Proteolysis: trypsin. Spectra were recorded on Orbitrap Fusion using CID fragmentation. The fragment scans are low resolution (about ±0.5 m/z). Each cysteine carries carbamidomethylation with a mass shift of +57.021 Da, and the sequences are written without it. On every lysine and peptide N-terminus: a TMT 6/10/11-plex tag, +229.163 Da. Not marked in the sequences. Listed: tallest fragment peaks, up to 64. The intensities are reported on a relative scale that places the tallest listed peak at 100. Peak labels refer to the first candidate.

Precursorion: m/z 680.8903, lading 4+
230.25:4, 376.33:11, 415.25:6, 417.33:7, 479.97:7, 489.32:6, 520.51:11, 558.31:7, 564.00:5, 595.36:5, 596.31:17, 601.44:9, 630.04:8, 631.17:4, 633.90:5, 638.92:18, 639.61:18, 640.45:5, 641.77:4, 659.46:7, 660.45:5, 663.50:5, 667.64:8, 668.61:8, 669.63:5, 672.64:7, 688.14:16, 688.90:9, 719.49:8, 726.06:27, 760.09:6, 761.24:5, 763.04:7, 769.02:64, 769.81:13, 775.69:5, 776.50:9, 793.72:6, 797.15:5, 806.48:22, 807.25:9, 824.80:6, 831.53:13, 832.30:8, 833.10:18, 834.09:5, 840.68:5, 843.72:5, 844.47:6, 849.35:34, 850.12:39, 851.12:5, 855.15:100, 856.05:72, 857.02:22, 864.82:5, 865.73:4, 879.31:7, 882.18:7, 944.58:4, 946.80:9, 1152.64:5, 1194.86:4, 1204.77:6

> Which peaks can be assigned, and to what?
{"y3+": 417.33, "b4++": 479.97, "b9+++": 596.31, "b6++": 601.44, "y5+": 659.46, "a2+": 672.64, "b11+++": 688.14, "b12+++": 726.06, "b13+++": 769.02, "y6+": 806.48, "y12++": 882.18, "y13++": 946.80, "b13++": 1152.64}

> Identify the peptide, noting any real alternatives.
LKEENEKLNEFLELER
Chance of being right: 0.98

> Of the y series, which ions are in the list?
y3, y5, y6, y12 and y13.

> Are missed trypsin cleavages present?
2 in total, after K2 and K7.

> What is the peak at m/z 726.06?
mz=726.06; ion=b12+++; description=the first 12 residues (LKEENEKLNEFL), charge 3+